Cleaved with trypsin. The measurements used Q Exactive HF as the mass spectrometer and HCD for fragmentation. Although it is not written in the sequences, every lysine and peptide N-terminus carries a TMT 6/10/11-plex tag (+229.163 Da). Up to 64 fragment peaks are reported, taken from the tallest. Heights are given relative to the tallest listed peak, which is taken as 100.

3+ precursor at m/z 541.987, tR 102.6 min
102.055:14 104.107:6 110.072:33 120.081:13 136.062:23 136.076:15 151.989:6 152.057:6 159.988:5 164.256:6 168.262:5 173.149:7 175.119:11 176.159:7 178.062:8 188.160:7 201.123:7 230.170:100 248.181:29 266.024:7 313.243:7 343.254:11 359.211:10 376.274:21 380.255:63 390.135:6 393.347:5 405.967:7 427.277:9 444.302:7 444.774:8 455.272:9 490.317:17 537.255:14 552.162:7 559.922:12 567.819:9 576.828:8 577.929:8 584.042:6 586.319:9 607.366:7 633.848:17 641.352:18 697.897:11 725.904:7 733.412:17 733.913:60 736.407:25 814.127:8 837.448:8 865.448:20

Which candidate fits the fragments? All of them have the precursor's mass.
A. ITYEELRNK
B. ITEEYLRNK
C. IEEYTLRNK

Best fit: A

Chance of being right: 0.99
What each peak is: immonium E 102.055; immonium Y 136.076; cleaved tag 230.170; b1 343.254; y1 376.274; y4 2+ 380.255; b2 444.302; y5 2+ 444.774; y2 490.317; b7 2+ 567.819; b3 607.366; y8 2+ 641.352; b4 736.407; a5 837.448; b5 865.448